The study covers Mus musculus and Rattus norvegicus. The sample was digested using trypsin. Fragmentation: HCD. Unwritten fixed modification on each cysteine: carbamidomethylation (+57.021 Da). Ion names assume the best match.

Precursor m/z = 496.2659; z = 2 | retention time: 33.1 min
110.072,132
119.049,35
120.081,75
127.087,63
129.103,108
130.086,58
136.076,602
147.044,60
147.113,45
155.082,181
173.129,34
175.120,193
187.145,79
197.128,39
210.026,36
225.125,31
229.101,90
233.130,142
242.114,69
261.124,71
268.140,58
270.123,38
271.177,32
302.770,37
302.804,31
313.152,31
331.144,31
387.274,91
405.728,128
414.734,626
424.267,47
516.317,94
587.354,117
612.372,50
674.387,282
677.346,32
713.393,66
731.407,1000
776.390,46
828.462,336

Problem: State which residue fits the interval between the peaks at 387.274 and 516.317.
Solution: Delta = 129.043; match: glutamate (E) (residue mass 129.043).

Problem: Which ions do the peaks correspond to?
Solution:
175.120,y1 +R
387.274,y3 +VI
516.317,y4 +E
587.354,y5 +A
674.387,y6 +S
731.407,y7 +G
828.462,y8 +P
414.734,y8^2
261.124,b2 +YP
271.177,y2-NH3
713.393,y7-H2O
405.728,y8-H2O^2
233.130,a2
127.087,int. PG-CO
155.082,int. PG
242.114,int. PGS
313.152,int. PGSA
136.076,immonium Y

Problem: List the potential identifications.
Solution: YPGSAEVIR
Chance of being right: 99%

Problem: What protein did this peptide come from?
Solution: Neurexin-1 (Nrxn1, Q9CS84, Mus musculus), residues 1424 to 1432; number of other genes with the same peptide: 1.

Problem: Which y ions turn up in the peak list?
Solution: y1, y3, y4, y5, y6, y7 and y8.

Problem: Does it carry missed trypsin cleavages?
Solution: Missed cleavages: none.